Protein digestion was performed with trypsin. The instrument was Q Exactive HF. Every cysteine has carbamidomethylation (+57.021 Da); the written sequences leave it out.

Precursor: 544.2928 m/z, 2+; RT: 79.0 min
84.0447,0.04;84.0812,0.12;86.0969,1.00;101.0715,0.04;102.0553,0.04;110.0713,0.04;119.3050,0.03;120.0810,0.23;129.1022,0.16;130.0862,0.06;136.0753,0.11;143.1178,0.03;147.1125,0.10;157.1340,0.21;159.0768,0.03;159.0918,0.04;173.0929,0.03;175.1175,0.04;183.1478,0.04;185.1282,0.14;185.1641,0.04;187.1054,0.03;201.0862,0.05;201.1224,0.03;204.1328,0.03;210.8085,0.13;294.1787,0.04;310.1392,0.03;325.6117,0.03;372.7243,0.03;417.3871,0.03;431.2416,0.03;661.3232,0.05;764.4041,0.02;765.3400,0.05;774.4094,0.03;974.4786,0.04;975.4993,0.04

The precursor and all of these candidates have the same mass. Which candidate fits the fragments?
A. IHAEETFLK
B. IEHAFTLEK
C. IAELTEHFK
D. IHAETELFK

The peptide is IAELTEHFK (C).

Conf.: almost certain
Peak annotations: 86.0969 imm L/I | 120.0810 imm F | 157.1340 a2+ | 129.1022 y1-H2O+ | 185.1282 b2+ | 84.0812 imm K-NH3 | 147.1125 y1+ | 130.0862 y1-NH3+ | 661.3232 y5+ | 201.0862 internal AE | 84.0447 imm E-H2O | 102.0553 imm E | 974.4786 y8+ | 294.1787 y2+ | 110.0713 imm H | 774.4094 y6+ | 431.2416 y3+ | 173.0929 internal AE-CO